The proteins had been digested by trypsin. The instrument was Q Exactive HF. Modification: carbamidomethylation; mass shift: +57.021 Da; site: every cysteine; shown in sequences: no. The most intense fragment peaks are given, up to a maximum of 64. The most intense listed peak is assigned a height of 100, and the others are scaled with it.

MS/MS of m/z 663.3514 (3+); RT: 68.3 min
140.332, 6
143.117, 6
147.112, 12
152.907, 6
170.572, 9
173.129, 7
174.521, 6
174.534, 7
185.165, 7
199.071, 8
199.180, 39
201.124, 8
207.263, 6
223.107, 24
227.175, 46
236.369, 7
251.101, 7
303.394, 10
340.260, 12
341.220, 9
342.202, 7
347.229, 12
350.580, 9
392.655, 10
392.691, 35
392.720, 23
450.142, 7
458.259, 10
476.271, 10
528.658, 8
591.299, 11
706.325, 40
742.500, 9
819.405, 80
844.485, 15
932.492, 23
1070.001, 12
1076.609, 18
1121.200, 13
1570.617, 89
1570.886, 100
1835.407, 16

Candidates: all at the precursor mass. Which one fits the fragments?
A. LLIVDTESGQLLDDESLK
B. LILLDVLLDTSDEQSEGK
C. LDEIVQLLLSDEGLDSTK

Answer: A (LLIVDTESGQLLDDESLK). Number of matched b and y ions: 9 for A, 3 for B and 1 for C.

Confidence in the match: near certain
Peak identities: 147.11 y1; 199.18 a2; 227.18 b2; 340.26 b3; 342.20 LLD internal; 347.23 y3; 458.26 y4-H2O; 476.27 y4; 591.30 y5; 706.33 y6; 819.41 y7; 932.49 y8